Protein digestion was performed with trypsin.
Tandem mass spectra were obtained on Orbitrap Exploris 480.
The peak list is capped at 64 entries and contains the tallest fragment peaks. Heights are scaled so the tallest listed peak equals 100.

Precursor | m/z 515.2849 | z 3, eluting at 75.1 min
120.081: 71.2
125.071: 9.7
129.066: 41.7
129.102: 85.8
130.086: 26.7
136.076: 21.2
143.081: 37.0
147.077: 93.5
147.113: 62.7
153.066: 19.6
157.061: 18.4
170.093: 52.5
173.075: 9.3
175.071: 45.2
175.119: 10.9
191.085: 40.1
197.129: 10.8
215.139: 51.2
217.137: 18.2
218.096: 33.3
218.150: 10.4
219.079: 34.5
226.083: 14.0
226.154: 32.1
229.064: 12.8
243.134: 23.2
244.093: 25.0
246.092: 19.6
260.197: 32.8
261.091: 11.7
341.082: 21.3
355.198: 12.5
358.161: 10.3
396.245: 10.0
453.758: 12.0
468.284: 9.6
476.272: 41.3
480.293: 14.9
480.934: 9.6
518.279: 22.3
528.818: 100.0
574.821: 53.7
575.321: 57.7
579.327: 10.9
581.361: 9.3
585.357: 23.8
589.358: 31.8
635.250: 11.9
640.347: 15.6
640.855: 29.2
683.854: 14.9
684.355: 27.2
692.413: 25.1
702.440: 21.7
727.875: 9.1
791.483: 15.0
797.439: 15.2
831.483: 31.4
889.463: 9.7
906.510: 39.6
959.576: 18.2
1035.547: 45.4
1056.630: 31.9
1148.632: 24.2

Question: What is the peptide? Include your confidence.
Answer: NMEIPKEILSELK 99%

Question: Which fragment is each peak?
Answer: 129.102 (y1-18); 130.086 (y1-17); 147.113 (y1); 218.096 (a2); 229.064 (b2-17); 246.092 (b2); 260.197 (y2); 355.198 (PKE internal); 468.284 (EIPK internal); 476.272 (y4); 480.293 (y8^2); 528.818 (y9^2); 585.357 (y10^2); 589.358 (y5); 702.440 (y6); 831.483 (y7); 959.576 (y8); 1056.630 (y9)

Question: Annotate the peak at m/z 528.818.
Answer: For m/z 528.818, the assignment is y9^2: the last 9 residues (PKEILSELK), charge 2+.

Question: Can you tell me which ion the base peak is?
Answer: m/z 528.818 is assigned as y9^2, that is, the last 9 residues (PKEILSELK), charge 2+.

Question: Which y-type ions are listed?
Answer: y1, y2, y4, y5, y6, y7, y8, y9 and y10.